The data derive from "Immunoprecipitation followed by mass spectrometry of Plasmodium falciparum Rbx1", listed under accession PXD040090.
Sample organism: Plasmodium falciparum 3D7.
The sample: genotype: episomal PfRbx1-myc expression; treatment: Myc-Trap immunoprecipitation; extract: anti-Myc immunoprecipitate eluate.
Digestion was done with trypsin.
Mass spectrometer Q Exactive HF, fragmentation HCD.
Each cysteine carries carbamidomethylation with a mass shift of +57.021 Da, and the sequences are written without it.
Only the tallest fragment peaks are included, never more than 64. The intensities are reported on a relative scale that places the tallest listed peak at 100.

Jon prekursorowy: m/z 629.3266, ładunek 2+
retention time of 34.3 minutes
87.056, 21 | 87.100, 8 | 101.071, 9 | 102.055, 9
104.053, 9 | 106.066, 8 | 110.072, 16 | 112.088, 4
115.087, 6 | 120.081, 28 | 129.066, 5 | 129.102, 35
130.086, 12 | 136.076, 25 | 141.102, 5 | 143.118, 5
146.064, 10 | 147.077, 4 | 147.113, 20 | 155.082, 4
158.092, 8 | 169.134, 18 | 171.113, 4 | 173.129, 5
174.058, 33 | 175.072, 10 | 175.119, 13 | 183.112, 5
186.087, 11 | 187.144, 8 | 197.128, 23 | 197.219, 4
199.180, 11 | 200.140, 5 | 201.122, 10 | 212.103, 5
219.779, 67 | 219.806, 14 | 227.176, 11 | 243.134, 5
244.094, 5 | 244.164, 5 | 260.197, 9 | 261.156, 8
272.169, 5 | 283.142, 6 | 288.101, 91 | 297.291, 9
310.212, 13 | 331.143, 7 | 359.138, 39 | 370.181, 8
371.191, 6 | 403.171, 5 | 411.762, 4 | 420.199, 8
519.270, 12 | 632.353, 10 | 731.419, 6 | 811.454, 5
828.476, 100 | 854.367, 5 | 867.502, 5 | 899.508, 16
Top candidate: [+42.0106]-MNAAPVIVGGMR (almost certain, 99%)
Formula: C53H92N16O15S2
Calculated mass: 1256.6369 Da
Precursor error: +1.3 ppm
Backbone bonds with an ion: 9 of 11
Species: Plasmodium falciparum
Peak assignments: 87.056 = immonium N, 104.053 = immonium M, 112.088 = immonium R-NH3, 146.064 = a1, 158.092 = y1-NH3, 169.134 = int. PV-CO, 174.058 = b1, 175.119 = y1, 186.087 = int. NA, 197.128 = int. PV, 288.101 = b2, 310.212 = int. PVI, 331.143 = a3, 359.138 = b3, 403.171 = y4-NH3, 420.199 = y4, 519.270 = y5, 632.353 = y6, 731.419 = y7, 811.454 = y8-NH3, 828.476 = y8, 899.508 = y9